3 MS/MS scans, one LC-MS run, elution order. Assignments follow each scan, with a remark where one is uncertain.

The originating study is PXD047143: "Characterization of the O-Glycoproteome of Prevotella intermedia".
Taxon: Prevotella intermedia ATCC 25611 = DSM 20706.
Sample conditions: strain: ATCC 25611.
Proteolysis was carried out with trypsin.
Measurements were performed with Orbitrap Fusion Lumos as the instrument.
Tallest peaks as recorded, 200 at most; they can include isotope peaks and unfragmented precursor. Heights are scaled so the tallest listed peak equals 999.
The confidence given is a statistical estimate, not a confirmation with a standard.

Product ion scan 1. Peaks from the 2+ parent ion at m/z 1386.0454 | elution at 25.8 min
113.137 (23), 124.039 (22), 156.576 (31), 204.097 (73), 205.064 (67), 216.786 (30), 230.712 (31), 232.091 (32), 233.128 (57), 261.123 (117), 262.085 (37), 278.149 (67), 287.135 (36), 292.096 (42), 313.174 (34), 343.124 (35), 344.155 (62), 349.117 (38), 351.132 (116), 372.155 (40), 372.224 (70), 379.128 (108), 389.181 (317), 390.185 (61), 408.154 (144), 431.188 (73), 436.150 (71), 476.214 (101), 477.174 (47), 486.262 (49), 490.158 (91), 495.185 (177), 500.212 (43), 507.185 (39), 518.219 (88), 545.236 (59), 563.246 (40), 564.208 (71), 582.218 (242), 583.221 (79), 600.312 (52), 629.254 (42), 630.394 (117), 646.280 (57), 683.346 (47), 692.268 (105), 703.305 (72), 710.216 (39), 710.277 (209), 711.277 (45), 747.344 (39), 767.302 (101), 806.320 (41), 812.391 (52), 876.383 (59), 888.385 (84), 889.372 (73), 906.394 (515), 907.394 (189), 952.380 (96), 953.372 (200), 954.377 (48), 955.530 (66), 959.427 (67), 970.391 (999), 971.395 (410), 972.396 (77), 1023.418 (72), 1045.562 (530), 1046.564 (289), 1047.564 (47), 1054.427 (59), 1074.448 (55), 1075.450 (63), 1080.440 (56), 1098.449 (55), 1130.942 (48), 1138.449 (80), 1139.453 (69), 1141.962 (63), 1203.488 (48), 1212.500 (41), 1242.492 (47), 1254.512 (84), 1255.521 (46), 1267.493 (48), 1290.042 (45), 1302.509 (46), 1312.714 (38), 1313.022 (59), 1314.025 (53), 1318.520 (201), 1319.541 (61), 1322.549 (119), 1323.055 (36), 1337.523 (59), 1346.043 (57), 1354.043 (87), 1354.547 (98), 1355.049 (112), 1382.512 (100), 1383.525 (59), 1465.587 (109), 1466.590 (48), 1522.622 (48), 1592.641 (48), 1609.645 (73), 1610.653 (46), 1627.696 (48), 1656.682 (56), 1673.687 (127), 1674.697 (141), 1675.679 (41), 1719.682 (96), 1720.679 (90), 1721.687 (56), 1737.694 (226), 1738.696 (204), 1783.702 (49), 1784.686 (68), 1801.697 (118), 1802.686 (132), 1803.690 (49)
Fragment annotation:
m/z 970.391: y9
m/z 906.394: y9-CH4SO
m/z 971.395: y9 iso1
m/z 389.181: QPY internal
m/z 582.218: y6
m/z 710.277: y7
m/z 953.372: y9-NH3
m/z 907.394: y9-CH4SO iso1
m/z 495.185: y5
m/z 408.154: y4
m/z 1802.686: b15 iso1
m/z 1801.697: b15
m/z 351.132: y3
m/z 1355.049: p-CH4SO 2+ iso2
m/z 379.128: SSGM[Oxidation] internal
m/z 692.268: y7-H2O
m/z 476.214: SQPY internal
m/z 1382.512: b11
m/z 1354.547: p-CH4SO 2+ iso1
m/z 952.380: y9-H2O
m/z 518.219: y6-CH4SO
m/z 1354.043: p-CH4SO 2+
m/z 1138.449: b9
m/z 583.221: y6 iso1
m/z 972.396: y9 iso2
m/z 204.097: y2
m/z 431.188: y5-CH4SO
m/z 1023.418: b8
m/z 564.208: y6-H2O
m/z 372.224: b3
m/z 1139.453: b9 iso1
m/z 1784.686: b15-NH3
m/z 344.155: y4-CH4SO
m/z 390.185: QPY internal iso1
m/z 1313.022: b23 2+
m/z 1383.525: b11 iso1
m/z 646.280: y7-CH4SO
m/z 1080.440: y10-H2O
m/z 1098.449: y10
m/z 600.312: b5
m/z 1803.690: b15 iso2
m/z 1783.702: b15-H2O
m/z 486.262: b4
m/z 954.377: y9-NH3 iso1
m/z 1267.493: b10
m/z 477.174: y5-H2O
m/z 1242.492: y12
m/z 711.277: y7 iso1
m/z 292.096: SGM[Oxidation] internal
m/z 563.246: PYQSS internal
m/z 349.117: SGM[Oxidation]G internal
m/z 262.085: GM[Oxidation]G internal
m/z 287.135: y3-CH4SO
m/z 232.091: SSG internal
Interpretation: KKDNNM[Dioxidation]EMDEDFGSQPYQSSGM[Oxidation]GQ [0.50] / KKDNNMEM[Dioxidation]DEDFGSQPYQSSGM[Oxidation]GQ [0.35]
Same sequence; the site is what is uncertain.
Protein: TonB-dependent receptor (CTM53_06305, A0AAJ3RSI3); Protein positions: 815-838; Species: Prevotella intermedia

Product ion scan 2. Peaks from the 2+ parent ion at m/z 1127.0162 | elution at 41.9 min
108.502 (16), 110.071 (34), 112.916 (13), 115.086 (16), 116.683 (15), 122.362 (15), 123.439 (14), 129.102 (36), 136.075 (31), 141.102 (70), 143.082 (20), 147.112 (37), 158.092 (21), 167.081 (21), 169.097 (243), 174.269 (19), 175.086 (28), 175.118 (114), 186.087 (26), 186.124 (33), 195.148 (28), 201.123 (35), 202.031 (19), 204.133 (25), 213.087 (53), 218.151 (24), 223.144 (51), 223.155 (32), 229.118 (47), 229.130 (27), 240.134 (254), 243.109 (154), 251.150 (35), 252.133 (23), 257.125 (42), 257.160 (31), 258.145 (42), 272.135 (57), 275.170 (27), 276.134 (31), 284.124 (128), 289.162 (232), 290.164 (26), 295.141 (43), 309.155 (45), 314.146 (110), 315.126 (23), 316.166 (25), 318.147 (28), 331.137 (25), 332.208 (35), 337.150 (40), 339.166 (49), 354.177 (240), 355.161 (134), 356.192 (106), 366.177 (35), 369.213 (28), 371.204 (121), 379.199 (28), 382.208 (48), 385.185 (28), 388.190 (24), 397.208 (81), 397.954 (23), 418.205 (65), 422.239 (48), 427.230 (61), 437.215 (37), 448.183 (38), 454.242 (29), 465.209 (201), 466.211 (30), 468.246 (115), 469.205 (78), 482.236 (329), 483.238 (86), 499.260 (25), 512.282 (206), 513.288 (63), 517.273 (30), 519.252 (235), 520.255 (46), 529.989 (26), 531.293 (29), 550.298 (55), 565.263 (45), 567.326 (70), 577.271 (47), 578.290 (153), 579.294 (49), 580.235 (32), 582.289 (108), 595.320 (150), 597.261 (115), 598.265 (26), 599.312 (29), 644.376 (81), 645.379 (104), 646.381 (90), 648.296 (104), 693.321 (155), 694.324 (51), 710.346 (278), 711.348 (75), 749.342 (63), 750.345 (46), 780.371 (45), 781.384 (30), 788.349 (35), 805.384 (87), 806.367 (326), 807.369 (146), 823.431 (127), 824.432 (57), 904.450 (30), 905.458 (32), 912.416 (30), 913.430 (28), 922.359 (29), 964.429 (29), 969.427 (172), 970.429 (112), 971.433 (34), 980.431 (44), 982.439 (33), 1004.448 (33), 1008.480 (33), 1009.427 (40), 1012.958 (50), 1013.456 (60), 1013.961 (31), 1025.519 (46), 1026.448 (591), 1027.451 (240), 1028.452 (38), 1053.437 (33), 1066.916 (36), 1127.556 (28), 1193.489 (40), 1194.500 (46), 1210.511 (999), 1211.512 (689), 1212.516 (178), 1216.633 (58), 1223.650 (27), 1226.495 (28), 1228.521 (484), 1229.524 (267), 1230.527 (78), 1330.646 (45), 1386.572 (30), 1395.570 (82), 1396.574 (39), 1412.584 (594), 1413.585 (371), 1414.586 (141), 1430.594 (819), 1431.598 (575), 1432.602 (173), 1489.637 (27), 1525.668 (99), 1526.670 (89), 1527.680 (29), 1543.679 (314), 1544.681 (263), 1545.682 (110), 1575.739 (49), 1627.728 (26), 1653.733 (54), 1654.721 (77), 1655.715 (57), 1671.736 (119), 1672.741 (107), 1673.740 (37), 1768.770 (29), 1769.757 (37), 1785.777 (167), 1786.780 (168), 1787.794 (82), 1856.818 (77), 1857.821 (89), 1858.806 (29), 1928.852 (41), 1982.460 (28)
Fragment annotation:
m/z 1430.594: y11
m/z 1412.584: y11-H2O
m/z 1026.448: y9
m/z 1431.598: y11 iso1
m/z 1413.585: y11-H2O iso1
m/z 482.236: PAANQ internal
m/z 806.367: y7
m/z 1543.679: y12
m/z 710.346: b7
m/z 1544.681: y12 iso1
m/z 240.134: PAA internal
m/z 169.097: PA internal
m/z 354.177: PAAN internal
m/z 1027.451: y9 iso1
m/z 519.252: y4
m/z 289.162: y2
m/z 1432.602: y11 iso2
m/z 969.427: y8
m/z 1786.780: y14 iso1
m/z 1785.777: y14
m/z 693.321: b7-NH3
m/z 243.109: NQ internal
m/z 595.320: PAANQI internal
m/z 807.369: y7 iso1
m/z 1414.586: y11-H2O iso2
m/z 355.161: DPAA internal
m/z 284.124: DPA internal
m/z 823.431: b8
m/z 1671.736: y13
m/z 468.246: b5
m/z 175.118: y1
m/z 970.429: y8 iso1
m/z 314.146: ANQ internal
m/z 1545.682: y12 iso2
m/z 582.289: b6
m/z 1672.741: y13 iso1
m/z 356.192: NQI internal
m/z 648.296: y5
m/z 1525.668: y12-H2O
m/z 1857.821: y15 iso1
m/z 1526.670: y12-H2O iso1
m/z 483.238: PAANQ internal iso1
m/z 1787.794: y14 iso2
m/z 397.208: b4
m/z 1856.818: y15
m/z 1654.721: y13-NH3
m/z 711.348: b7 iso1
m/z 141.102: PA-CO internal
m/z 418.205: y3
m/z 749.342: y6
m/z 427.230: ANQI internal
m/z 1013.456: y17 2+ iso1
m/z 824.432: b8 iso1
m/z 272.135: y2-NH3
m/z 1655.715: y13-NH3 iso1
m/z 1653.733: y13-H2O
m/z 213.087: DP internal
m/z 694.324: b7-NH3 iso1
m/z 1012.958: y17 2+
m/z 229.118: b2
m/z 750.345: y6 iso1
m/z 520.255: y4 iso1
m/z 565.263: b6-NH3
m/z 257.125: AAN internal
m/z 1009.427: y9-NH3
m/z 1028.452: y9 iso2
m/z 1673.740: y13 iso2
m/z 201.123: a2
m/z 788.349: y7-H2O
m/z 971.433: y8 iso2
m/z 1004.448: y17-NH3 2+
m/z 1013.961: y17 2+ iso2
m/z 136.075: immonium Y
m/z 1527.680: y12-H2O iso2
m/z 964.429: y16 2+
m/z 1768.770: y14-NH3
m/z 385.185: AANQ internal
m/z 379.199: b4-H2O
m/z 369.213: a4
m/z 186.087: AN internal
m/z 290.164: y2 iso1
m/z 158.092: y1-NH3
m/z 143.082: AA internal
m/z 115.086: AA-CO internal
Interpretation: IDPAANQIW[Dioxidation]WGYGTETENR [0.55] / IDPAANQIWW[Dioxidation]GYGTETENR [0.35]
Same sequence; the site is what is uncertain.

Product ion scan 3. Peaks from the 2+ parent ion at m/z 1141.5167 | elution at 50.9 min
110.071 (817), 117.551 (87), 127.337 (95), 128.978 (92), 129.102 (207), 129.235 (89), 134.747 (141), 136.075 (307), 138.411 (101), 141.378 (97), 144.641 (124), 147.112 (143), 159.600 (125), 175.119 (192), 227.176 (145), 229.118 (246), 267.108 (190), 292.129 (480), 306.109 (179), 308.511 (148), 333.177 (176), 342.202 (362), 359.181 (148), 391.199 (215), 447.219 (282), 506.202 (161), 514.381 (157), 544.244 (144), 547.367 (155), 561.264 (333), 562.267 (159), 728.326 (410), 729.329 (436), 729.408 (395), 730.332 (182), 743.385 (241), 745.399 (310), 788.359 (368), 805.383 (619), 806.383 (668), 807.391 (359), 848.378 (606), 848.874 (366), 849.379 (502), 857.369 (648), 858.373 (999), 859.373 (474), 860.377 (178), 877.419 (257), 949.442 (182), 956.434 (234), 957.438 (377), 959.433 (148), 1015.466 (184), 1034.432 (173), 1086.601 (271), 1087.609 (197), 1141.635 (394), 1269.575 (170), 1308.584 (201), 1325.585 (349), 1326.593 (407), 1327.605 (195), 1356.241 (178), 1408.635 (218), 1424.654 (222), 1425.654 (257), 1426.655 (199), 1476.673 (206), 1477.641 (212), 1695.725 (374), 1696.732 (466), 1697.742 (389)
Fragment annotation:
m/z 110.071: immonium H
m/z 805.383: y7
m/z 1326.593: y13 iso1
m/z 788.359: y7-NH3
m/z 1325.585: y13
m/z 561.264: y5
m/z 136.075: immonium Y
m/z 447.219: y4
m/z 1425.654: y14 iso1
m/z 1424.654: y14
m/z 1477.641: b14
m/z 129.102: y1-H2O
m/z 1426.655: y14 iso2
m/z 1327.605: y13 iso2
m/z 333.177: y3
m/z 562.267: y5 iso1
m/z 227.176: b2
m/z 544.244: y5-NH3
m/z 147.112: y1
Interpretation: LISDYHEVGGYGN[Deamidated]APFNNGEK [0.55]